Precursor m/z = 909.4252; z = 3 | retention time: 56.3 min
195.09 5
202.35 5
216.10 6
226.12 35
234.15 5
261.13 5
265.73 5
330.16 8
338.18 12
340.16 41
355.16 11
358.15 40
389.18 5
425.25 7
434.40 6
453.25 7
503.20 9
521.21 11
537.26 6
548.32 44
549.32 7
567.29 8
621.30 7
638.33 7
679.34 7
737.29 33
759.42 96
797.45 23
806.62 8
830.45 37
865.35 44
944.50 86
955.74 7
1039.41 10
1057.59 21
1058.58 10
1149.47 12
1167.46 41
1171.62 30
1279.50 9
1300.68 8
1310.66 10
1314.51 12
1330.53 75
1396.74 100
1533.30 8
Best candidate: (cam)-HYYTDQSSQYPQNLNAPNPLYR, 0.50; H(cam)YYTDQSSQYPQNLNAPNPLYR, 0.40
Neutral mass: 2725.254 Da
Ions assigned (best match): 195.09 (b1), 216.10 (internal-QS), 226.12 (internal-PQ), 261.13 (internal-YP), 330.16 (a2), 338.18 (y2), 340.16 (internal-PQN), 358.15 (b2), 453.25 (internal-PQNL), 503.20 (b3-H2O), 521.21 (b3), 548.32 (y4), 567.29 (internal-PQNLN), 638.33 (internal-PQNLNA), 737.29 (b5), 759.42 (y6), 830.45 (y7), 865.35 (b6), 944.50 (y8), 1039.41 (b8), 1057.59 (y9), 1149.47 (b9-H2O), 1167.46 (b9), 1171.62 (y10), 1330.53 (b10), 1396.74 (y12)

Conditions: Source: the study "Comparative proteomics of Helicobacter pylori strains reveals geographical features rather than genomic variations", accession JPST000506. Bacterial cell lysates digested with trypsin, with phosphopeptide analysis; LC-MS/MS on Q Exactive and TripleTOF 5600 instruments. Recorded for this sample: organism: Helicobacter pylori. Cleaved with trypsin.